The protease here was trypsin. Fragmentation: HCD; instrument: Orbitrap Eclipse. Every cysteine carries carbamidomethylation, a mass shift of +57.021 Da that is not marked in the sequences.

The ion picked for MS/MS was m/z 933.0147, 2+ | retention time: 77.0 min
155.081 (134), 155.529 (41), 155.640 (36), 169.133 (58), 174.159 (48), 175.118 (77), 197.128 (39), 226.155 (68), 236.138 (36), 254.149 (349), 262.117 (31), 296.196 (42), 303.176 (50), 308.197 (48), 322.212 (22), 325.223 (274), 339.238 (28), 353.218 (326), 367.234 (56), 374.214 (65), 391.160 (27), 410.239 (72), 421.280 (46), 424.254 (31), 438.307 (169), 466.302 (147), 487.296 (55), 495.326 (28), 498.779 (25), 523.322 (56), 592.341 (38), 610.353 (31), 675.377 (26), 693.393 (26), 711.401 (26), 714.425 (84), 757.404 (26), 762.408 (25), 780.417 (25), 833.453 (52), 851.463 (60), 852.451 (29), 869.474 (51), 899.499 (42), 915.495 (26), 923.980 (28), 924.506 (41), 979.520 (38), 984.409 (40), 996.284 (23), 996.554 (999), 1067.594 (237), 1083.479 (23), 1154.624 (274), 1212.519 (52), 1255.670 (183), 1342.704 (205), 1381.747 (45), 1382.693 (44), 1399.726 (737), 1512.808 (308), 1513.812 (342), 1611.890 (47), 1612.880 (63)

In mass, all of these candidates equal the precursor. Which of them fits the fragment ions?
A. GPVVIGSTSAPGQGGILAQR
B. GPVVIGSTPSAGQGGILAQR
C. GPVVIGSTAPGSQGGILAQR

A

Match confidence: very high, 99%
What each peak is:
155.081  b2
169.133  int PV-28
175.118  y1
197.128  int PV
226.155  a3
236.138  b3-18
254.149  b3
296.196  int PVV
303.176  y2
325.223  a4
353.218  b4
374.214  y3
438.307  a5
466.302  b5
487.296  y4
495.326  a6
498.779  y10(2+)
523.322  b6
592.341  b7-18
610.353  b7
693.393  b8-18
711.401  b8
714.425  y7
780.417  b9-18
851.463  b10-18
869.474  b10
899.499  y9
924.506  prec-17(2+)
979.520  y10-17
996.554  y10
1067.594  y11
1154.624  y12
1255.670  y13
1342.704  y14
1382.693  y15-17
1399.726  y15
1512.808  y16
1513.812  y16 iso1
1611.890  y17
1612.880  y17 iso1